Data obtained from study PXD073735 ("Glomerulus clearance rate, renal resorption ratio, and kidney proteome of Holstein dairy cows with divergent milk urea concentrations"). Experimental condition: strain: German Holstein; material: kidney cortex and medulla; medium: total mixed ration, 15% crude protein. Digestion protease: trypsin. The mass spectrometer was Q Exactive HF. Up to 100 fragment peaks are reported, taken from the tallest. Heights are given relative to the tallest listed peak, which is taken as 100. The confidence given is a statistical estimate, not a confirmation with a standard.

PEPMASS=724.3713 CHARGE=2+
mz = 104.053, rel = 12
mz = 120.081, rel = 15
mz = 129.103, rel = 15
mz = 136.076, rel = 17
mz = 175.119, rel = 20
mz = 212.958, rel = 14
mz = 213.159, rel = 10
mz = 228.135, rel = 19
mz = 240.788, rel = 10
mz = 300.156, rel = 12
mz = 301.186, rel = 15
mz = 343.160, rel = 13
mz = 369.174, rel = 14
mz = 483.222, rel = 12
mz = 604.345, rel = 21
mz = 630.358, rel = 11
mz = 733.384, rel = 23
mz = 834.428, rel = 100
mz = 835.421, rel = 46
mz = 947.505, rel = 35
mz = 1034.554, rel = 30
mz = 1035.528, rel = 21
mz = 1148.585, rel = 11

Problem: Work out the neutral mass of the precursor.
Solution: It is 1446.728 Da, since (m/z − 1.00728) × 2 gives that value.

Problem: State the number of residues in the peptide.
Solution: Length: 14 residues.

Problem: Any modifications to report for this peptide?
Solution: No modification to report.

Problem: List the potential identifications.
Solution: ADLNSITESSAALR
How sure: very high, 99%

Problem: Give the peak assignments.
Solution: y1 at 175.12; internal-LN at 228.14; b3 at 300.16; internal-DLN at 343.16; b5-H2O at 483.22; y6 at 604.35; y7 at 733.38; y8 at 834.43; y9 at 947.51; y10 at 1034.55; y11 at 1148.59

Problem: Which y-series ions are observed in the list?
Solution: y1, y6, y7, y8, y9, y10 and y11.

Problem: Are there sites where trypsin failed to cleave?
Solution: Count: 0.

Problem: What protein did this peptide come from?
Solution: Utrophin (UTRN, A0AAA9TJR2), residues 1604 to 1617.